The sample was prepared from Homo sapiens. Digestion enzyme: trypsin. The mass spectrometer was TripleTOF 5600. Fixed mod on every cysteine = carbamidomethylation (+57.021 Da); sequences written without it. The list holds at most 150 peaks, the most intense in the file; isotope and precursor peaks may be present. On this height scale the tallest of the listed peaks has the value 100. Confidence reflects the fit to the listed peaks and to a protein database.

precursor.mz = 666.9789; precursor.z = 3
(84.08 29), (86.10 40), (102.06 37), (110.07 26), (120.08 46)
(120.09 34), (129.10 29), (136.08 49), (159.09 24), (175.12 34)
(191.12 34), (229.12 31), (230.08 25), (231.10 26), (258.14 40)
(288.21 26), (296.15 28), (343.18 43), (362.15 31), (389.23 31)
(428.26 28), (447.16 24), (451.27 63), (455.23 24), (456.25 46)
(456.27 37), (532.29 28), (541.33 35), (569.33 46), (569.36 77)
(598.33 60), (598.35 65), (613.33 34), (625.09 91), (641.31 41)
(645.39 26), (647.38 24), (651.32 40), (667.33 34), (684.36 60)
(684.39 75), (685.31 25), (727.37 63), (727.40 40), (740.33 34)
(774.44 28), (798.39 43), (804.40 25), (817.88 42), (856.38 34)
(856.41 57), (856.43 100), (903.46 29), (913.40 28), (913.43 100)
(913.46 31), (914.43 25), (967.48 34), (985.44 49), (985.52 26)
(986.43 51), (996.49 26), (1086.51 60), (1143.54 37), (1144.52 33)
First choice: RGEIIDNDTEEEFYLR (prob. 0.99)
Mods: none; Precursor error: -9.1 ppm; Share of listed intensity explained: 38%; Cleavages seen: 12 of 15; Organism: Homo sapiens
Fragment assignments: immonium L/I at 86.10, immonium E at 102.06, immonium F at 120.08, y1 at 175.12, b3 at 343.18, a4 at 428.26, y3 at 451.27, b4 at 456.25, b5 at 569.33, y4 at 598.33, b6 at 684.36, y5 at 727.37, b14^2 at 856.38, y6 at 856.43, y15-NH3^2 at 913.40, b8 at 913.43, y7 at 985.44, b9-H2O at 996.49, y8 at 1086.51, b10 at 1143.54